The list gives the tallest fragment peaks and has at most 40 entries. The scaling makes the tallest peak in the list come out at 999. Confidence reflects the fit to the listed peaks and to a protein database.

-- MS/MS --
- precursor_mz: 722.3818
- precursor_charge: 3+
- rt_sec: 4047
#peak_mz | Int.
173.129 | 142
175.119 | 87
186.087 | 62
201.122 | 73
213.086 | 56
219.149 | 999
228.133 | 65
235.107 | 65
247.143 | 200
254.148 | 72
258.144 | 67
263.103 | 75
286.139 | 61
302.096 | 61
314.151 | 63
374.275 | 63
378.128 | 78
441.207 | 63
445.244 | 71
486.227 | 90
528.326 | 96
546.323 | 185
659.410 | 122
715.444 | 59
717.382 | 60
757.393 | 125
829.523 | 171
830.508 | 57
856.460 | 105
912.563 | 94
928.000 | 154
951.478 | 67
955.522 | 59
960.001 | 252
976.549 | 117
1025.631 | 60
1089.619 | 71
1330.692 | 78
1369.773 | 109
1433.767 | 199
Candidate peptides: {"FVGGSGQVSEQIM[+15.9949]GLLGDKVK": "fairly confident, 90%"}
PTMs: oxidation on M13
Calculated mass: 2164.1198 Da
Precursor error: +1.7 ppm
Explained intensity: 63%
Backbone bonds with an ion: 8 of 20
Source protein: Amine oxidase [flavin-containing] A (Maoa, P21396)
Order not fixed by the main ion series: F1-V2, G3-V8, S9-Q11, G14-L15, G17-D18, K19-K21
Fragment annotation:
186.09  GQ internal
219.15  a2+
228.13  QV internal
247.14  b2+
286.14  LGD internal
374.28  y3+
546.32  y5+
659.41  y6+
717.38  y13++
829.52  y8+
928.00  y19-CH4SO++
951.48  b19-H2O++
960.00  y19++
976.55  y9+
1025.63  y10-CH4SO+
1089.62  y10+
1369.77  y13-CH4SO+
1433.77  y13+

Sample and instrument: This one is from Rattus norvegicus. Sample conditions: material: cardiac mitochondria; treatment: ex vivo ischemia-reperfusion; medium: hyperglycemic Krebs-Henseleit buffer. Cleavage enzyme: trypsin. Spectrometer: Q Exactive HF.